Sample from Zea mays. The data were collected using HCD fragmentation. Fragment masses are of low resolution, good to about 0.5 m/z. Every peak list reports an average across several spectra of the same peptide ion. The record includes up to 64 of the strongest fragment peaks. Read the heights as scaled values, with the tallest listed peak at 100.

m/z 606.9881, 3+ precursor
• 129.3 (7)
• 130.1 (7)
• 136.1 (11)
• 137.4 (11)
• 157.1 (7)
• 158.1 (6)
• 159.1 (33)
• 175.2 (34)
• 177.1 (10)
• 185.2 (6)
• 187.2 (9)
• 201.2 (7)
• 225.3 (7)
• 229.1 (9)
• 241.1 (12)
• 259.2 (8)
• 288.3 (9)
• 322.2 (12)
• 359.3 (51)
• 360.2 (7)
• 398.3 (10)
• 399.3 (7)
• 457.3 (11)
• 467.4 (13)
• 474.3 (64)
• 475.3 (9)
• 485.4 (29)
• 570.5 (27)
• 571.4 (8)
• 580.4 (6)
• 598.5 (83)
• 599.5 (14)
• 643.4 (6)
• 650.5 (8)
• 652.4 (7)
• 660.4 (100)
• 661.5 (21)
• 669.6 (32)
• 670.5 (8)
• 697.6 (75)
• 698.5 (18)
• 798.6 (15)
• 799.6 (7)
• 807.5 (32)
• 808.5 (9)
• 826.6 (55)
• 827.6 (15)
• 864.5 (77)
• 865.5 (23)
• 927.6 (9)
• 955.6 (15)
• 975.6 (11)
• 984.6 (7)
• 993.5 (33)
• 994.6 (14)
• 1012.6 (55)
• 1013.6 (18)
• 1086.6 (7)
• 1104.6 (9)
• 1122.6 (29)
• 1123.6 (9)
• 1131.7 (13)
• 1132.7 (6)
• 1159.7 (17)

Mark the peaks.
a1: 129.3
y1-H2O: 157.1
immonium W: 159.1
y1: 175.2
y2: 288.3
y3: 359.3
y3 isotope: 360.2
b3: 398.3
y4-NH3 or a4: 457.3
b4-H2O: 467.4
y4: 474.3
y4 isotope: 475.3
b4: 485.4
a5: 570.5
b5: 598.5
b5 isotope: 599.5
y5-NH3: 643.4
y5: 660.4
y5 isotope: 661.5
b6: 697.6
b6 isotope: 698.5
y6: 807.5
y6 isotope: 808.5
b7: 826.6
b7 isotope: 827.6
y7: 864.5
y7 isotope: 865.5
b8: 955.6
y8: 993.5
y8 isotope: 994.6
b9: 1012.6
b9 isotope: 1013.6
y9-H2O: 1104.6
y9: 1122.6
y9 isotope: 1123.6
b10: 1159.7

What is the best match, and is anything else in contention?
RIQSLVEEGFWDALR, 0.99

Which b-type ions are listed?
b3, b4, b5, b6, b7, b8, b9 and b10.